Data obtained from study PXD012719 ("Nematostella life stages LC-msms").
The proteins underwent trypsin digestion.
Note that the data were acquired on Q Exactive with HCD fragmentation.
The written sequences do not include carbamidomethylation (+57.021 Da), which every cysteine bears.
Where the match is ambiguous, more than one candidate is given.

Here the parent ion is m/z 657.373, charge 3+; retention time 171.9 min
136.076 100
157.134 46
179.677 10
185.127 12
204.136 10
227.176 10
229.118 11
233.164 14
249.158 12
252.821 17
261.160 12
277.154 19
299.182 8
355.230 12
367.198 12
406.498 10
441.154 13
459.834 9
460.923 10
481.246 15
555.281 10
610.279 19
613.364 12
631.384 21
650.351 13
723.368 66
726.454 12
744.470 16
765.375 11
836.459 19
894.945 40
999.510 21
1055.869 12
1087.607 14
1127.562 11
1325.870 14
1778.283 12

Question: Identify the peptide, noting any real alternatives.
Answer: QILIYLVQYLLENYGK, 99%

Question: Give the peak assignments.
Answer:
| m/z | ion |
|---|---|
| 136.076 | Y immonium |
| 204.136 | y2 |
| 227.176 | int. IL |
| 249.158 | int. IY-CO |
| 277.154 | int. IY |
| 355.230 | b3 |
| 367.198 | y3 |
| 481.246 | y4 |
| 555.281 | y9-H2O^2 |
| 610.279 | y5 |
| 613.364 | b5-H2O |
| 631.384 | b5 |
| 723.368 | y6 |
| 726.454 | b6-H2O |
| 744.470 | b6 |
| 836.459 | y7 |
| 999.510 | y8 |
| 1127.562 | y9 |

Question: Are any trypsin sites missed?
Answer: Zero missed sites.

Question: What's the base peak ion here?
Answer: Assignment for m/z 136.076: Y immonium, i.e. the immonium ion of tyrosine.

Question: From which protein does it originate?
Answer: Peptidase M14 domain-containing protein (NEMVEDRAFT_v1g50259, A7S4K6), residues 70 to 85.

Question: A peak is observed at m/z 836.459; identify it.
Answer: m/z 836.459 corresponds to y7, i.e. the last 7 residues (LLENYGK), charge 1+.